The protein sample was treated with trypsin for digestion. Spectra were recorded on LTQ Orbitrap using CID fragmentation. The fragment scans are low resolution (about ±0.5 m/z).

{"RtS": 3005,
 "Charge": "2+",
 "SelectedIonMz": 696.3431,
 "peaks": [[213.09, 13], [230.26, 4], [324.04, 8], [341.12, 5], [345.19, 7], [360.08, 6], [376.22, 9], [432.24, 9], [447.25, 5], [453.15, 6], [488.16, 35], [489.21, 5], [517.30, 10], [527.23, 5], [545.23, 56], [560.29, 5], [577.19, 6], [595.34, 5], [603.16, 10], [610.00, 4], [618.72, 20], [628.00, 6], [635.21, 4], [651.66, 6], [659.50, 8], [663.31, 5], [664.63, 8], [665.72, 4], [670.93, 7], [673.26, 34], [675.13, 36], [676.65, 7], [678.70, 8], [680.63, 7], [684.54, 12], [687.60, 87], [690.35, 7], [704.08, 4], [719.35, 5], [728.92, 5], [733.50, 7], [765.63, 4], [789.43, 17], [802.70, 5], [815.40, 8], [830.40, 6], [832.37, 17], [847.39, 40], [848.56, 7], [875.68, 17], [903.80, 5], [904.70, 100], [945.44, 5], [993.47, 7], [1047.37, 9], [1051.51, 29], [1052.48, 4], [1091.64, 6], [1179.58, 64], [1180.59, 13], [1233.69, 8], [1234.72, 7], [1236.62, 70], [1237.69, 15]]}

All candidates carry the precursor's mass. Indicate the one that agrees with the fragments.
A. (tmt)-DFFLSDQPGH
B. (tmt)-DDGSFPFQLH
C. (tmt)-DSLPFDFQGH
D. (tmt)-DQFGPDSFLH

Candidate C, (tmt)-DSLPFDFQGH.

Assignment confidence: 99%
Peaks accounted for: y2 +GH at 213.09, y3 +Q at 341.12, y4 +F at 488.16, y5 +D at 603.16, y7 +PF at 847.39, y9 +SL at 1047.37, b1 +(tmt)-D at 345.19, b2 +S at 432.24, b3 +L at 545.23, b5 +PF at 789.43, b7 +DF at 1051.51, b8 +Q at 1179.58, b9 +G at 1236.62, y3-17 at 324.04, y7-17 at 830.40, b3-18 at 527.23, a3 at 517.30, parent-18(2+) at 687.60, y4+i at 489.21, y7+i at 848.56, b7+i at 1052.48, b8+i at 1180.59, b9+i at 1237.69